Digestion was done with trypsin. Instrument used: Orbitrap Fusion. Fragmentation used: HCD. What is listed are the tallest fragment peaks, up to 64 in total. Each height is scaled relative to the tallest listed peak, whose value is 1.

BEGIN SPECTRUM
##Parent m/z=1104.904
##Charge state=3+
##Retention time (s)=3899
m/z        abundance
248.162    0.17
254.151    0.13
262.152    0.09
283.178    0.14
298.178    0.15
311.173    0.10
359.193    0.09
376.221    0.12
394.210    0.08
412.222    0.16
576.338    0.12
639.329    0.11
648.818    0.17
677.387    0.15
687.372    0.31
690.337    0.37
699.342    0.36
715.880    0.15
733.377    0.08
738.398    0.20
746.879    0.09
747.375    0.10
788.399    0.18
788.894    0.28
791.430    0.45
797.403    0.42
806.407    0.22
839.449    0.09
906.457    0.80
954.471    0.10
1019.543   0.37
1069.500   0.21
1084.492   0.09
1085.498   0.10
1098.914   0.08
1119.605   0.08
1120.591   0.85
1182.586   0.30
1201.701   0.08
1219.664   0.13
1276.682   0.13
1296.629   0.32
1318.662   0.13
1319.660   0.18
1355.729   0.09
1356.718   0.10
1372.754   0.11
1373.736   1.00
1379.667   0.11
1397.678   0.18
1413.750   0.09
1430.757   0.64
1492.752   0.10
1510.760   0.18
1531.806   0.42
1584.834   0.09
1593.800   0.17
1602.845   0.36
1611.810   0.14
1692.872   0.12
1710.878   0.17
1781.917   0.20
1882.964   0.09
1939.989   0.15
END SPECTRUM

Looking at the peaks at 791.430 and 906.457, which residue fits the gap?
The peaks are 115.027 apart, matching asparagine (N) with deamidation with residue mass 115.027.

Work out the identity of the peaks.
ion	m/z
y2 +TK	248.162
y3 +Q	376.221
y5 +SL	576.338
y6 +T	677.387
y7 +N	791.430
y8 +N[Deamidated]	906.457
y9 +I	1019.543
y10 +T	1120.591
y11 +V	1219.664
y12 +G	1276.682
y13 +P	1373.736
y13++	687.372
y14 +G	1430.757
y14++	715.880
y15 +T	1531.806
y16 +A	1602.845
b6	639.329
b7 +V	738.398
b8 +T	839.449
b9 +D	954.471
b10 +D	1069.500
b11 +L	1182.586
b12 +N	1296.629
b12++	648.818
b13 +T	1397.678
b13++	699.342
b14 +L	1510.760
b15 +T	1611.810
b15++	806.407
b16 +V	1710.878
b17 +A	1781.917
b18 +T	1882.964
b19 +G	1939.989
b26++	1318.662
y3-NH3	359.193
y13-H2O	1355.729
y13-NH3	1356.718
y16-H2O	1584.834
b13-H2O	1379.667
b13-H2O++	690.337
b14-H2O	1492.752
b14-H2O++	746.879
b14-NH3++	747.375
b15-H2O	1593.800
b15-H2O++	797.403
b16-H2O	1692.872
parent-H2O+++	1098.914
PGV internal	254.151
GPGV internal	311.173

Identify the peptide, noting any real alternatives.
YGAPLHVTDDLNTLTVATGPGVTIN[Deamidated]NTSLQTK (prob. 0.95)

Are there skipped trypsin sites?
It has none.